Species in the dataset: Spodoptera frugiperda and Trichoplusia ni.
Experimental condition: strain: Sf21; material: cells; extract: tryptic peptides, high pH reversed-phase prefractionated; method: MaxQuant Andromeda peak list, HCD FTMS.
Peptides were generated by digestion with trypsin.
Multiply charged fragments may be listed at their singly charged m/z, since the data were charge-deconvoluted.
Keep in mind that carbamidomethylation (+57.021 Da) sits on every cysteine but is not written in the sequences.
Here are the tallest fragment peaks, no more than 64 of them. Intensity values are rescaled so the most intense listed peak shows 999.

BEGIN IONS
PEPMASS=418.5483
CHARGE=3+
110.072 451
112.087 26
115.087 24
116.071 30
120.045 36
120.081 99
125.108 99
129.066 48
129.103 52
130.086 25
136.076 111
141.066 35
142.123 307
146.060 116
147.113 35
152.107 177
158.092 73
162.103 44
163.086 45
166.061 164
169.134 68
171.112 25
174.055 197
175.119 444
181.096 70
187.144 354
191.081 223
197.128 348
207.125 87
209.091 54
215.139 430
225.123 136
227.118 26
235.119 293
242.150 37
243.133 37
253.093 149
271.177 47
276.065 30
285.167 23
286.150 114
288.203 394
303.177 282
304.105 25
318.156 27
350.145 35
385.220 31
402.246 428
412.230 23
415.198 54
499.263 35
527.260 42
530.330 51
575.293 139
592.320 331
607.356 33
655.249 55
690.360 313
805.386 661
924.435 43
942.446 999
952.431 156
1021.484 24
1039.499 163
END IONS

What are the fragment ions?
942.45 = y7; 805.39 = y6; 110.07 = Imm-H; 175.12 = y1; 215.14 = b2; 288.20 = y2; 187.14 = a2; 197.13 = b2-H2O; 690.36 = y5; 235.12 = internal PH; 1039.50 = y8; 253.09 = internal HD; 225.12 = internal LE-H2O; 207.13 = internal PH-CO; 158.09 = y1-NH3; 530.33 = y4; 271.18 = y2-NH3; 924.44 = y7-H2O; 243.13 = internal LE; 350.15 = internal PHD; 276.07 = internal DC; 112.09 = Imm-R-NH3; 1021.48 = y8-H2O

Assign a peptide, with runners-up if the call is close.
LTPHDCLELR [firm, 99%]

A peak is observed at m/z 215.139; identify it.
Identity of m/z 215.139: b2 - the first 2 residues (LT), charge 1+.

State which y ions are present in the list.
y1, y2, y4, y5, y6, y7 and y8.

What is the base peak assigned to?
The peak at m/z 942.446 is y7: the last 7 residues (HDCLELR), charge 1+.